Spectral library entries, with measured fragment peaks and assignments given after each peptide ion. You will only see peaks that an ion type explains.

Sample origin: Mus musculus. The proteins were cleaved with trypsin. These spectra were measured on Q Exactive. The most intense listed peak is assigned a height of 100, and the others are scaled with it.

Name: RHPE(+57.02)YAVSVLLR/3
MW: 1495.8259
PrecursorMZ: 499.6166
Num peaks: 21
110.071 18 immonium H
112.085 13 immonium R-NH3
136.075 75 immonium Y
158.092 10 y1-NH3
171.113 8 AV internal
175.119 48 y1
271.175 11 y2-NH3
288.203 10 y2
289.145 37 b4(2+)
294.166 47 b2
370.676 22 b5(2+)
391.219 9 b3
401.286 27 y3
406.195 16 b6(2+)
549.286 11 a4
577.283 42 b4
587.386 100 y5
686.451 46 y6
783.388 12 a6
811.383 29 b6
920.554 25 y8
P(correct): 0.90